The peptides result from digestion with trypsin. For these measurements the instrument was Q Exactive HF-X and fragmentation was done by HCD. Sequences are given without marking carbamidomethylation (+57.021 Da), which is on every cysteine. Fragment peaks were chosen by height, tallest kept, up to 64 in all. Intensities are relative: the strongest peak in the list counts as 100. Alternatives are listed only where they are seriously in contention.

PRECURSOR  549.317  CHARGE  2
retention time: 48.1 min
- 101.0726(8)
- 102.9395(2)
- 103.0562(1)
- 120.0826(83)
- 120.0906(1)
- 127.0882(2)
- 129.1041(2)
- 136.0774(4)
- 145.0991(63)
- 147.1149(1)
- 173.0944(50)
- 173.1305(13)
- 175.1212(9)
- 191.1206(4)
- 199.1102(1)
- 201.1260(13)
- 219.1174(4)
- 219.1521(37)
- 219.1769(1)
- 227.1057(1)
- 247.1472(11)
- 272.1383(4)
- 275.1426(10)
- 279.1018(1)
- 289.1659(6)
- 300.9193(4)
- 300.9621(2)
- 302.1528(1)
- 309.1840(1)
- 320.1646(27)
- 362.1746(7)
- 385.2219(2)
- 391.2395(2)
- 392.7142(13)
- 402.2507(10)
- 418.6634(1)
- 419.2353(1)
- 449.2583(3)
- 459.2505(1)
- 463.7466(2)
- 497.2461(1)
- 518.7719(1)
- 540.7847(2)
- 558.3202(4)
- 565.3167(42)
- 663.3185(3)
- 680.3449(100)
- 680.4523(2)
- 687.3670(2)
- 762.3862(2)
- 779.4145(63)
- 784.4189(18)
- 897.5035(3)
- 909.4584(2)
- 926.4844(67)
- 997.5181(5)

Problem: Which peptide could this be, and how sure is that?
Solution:
* SILPEVHFR	high, 99%

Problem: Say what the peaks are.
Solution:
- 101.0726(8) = ?
- 102.9395(2) = ?
- 103.0562(1) = ?
- 120.0826(83) = F immonium
- 120.0906(1) = ?
- 127.0882(2) = ?
- 129.1041(2) = ?
- 136.0774(4) = ?
- 145.0991(63) = ?
- 147.1149(1) = ?
- 173.0944(50) = ?
- 173.1305(13) = a2
- 175.1212(9) = y1
- 191.1206(4) = ?
- 199.1102(1) = ?
- 201.1260(13) = b2
- 219.1174(4) = ?
- 219.1521(37) = ?
- 219.1769(1) = ?
- 227.1057(1) = ?
- 247.1472(11) = ?
- 272.1383(4) = ?
- 275.1426(10) = ?
- 279.1018(1) = ?
- 289.1659(6) = ?
- 300.9193(4) = ?
- 300.9621(2) = ?
- 302.1528(1) = ?
- 309.1840(1) = ?
- 320.1646(27) = ?
- 362.1746(7) = ?
- 385.2219(2) = ?
- 391.2395(2) = ?
- 392.7142(13) = y6 2+
- 402.2507(10) = ?
- 418.6634(1) = ?
- 419.2353(1) = ?
- 449.2583(3) = y7 2+
- 459.2505(1) = y3
- 463.7466(2) = ?
- 497.2461(1) = ?
- 518.7719(1) = ?
- 540.7847(2) = ?
- 558.3202(4) = y4
- 565.3167(42) = ?
- 663.3185(3) = ?
- 680.3449(100) = ?
- 680.4523(2) = ?
- 687.3670(2) = y5
- 762.3862(2) = ?
- 779.4145(63) = ?
- 784.4189(18) = y6
- 897.5035(3) = y7
- 909.4584(2) = ?
- 926.4844(67) = ?
- 997.5181(5) = ?
Further peaks fit a co-eluting peptide: TAFVDYLNR (2+, m/z 549.79): 173.0944 [b2], 289.1659 [y2], 320.1646 [b3], 402.2507 [y3], 419.2353 [b4], 565.3167 [y4], 680.3449 [y5], 779.4145 [y6], 926.4844 [y7], 997.5181 [y8]